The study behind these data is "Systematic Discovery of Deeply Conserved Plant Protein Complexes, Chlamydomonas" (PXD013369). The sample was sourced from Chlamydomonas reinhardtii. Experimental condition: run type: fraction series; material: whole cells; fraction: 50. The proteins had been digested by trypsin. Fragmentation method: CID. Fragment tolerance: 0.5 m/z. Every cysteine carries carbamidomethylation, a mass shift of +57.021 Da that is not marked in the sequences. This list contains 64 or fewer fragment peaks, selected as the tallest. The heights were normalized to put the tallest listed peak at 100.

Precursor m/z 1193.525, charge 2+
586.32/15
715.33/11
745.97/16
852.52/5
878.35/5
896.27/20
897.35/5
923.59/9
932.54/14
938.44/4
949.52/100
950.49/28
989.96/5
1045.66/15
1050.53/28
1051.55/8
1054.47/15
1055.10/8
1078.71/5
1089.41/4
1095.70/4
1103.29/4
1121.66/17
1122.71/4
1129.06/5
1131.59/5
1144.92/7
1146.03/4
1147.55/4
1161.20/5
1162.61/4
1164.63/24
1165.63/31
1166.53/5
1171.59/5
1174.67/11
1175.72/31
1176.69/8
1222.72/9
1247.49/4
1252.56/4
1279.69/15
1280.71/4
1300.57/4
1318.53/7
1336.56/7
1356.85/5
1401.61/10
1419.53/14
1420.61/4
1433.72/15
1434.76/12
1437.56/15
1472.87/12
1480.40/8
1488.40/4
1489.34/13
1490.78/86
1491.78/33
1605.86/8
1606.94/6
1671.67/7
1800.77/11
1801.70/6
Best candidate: YDEDEEDGPGGTATPHEGLQLR
Estimated confidence: very high, 99%
Elemental formula: C99H148N28O41
Bonds covered: 13 of 21
From protein: PPM-type phosphatase domain-containing protein (CHLRE_03g201400v5, A0A2K3DZC7)
Species: Chlamydomonas reinhardtii
Fragment assignments:
  586.32 y5+
  715.33 y6+
  852.52 y7+
  949.52 y8+
  1050.53 y9+
  1121.66 y10+
  1222.72 y11+
  1279.69 y12+
  1433.72 y14+
  1490.78 y15+
  745.97 y15++
  1605.86 y16+
  989.96 y19++
  1054.47 y20++
  896.27 b7+
  1336.56 b13+
  1437.56 b14+
  1671.67 b16+
  1800.77 b17+
  923.59 y18-H2O++
  1045.66 y20-H2O++
  878.35 b7-H2O+
  1089.41 b10-H2O+
  1247.49 b12-H2O+
  1318.53 b13-H2O+
  1419.53 b14-H2O+
  932.54 y8-NH3+ or y18++
  897.35 b7+ isotope
  950.49 y8+ isotope
  1051.55 y9+ isotope
  1122.71 y10+ isotope
  1280.71 y12+ isotope
  1420.61 b14-H2O+ isotope
  1434.76 y14+ isotope
  1491.78 y15+ isotope
  1606.94 y16+ isotope
  1801.70 b17+ isotope